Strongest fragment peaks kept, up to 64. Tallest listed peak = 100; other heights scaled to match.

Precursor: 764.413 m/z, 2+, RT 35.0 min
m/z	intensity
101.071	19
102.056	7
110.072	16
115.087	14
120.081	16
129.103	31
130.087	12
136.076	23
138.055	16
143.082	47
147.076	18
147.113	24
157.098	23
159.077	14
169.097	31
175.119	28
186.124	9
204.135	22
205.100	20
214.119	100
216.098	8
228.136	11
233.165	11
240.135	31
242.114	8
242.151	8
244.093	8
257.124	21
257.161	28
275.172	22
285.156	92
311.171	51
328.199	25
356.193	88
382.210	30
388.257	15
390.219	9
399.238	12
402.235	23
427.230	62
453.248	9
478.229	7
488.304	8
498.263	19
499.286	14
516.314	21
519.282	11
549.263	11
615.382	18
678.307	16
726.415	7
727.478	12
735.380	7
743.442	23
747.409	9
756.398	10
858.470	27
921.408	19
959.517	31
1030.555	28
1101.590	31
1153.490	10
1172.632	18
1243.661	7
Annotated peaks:
- 147.113: y1 +K
- 204.135: y2 +G
- 275.172: y3 +A
- 388.257: y4 +L
- 516.314: y5 +Q
- 615.382: y6 +V
- 743.442: y7 +Q
- 858.470: y8 +N(+0.98)
- 959.517: y9 +T
- 1030.555: y10 +A
- 1101.590: y11 +A
- 1172.632: y12 +A
- 1243.661: y13 +A
- 143.082: b2 +AA
- 214.119: b3 +A
- 285.156: b4 +A
- 356.193: b5 +A
- 427.230: b6 +A
- 498.263: b7 +A
- 129.103: y1-H2O
- 130.087: y1-NH3
- 257.161: y3-H2O
- 499.286: y5-NH3
- 726.415: y7-NH3
- 115.087: a2
- 186.124: a3
- 328.199: a5
- 399.238: a6
- 216.098: internal N(+0.98)Q-CO
- 228.136: internal QV
- 242.151: internal QL
- 244.093: internal N(+0.98)Q
- 101.071: Q immonium
Candidate sequences:
#1 AAAAAAAATN(+0.98)QVQLAGK (very high, 99%)
Formula: C64H110N20O23 | Matched intensity: 63% | Bonds covered: 15 of 16 | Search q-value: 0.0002 | Source protein: GH15549p (CG1809, Q9I7R7) | Position in protein: 152-168 | Species: Drosophila melanogaster | Residues whose order the peaks leave open: none

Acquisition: Sampled organism(s): Drosophila melanogaster. Proteolysis: trypsin. Measured on Q Exactive (HCD).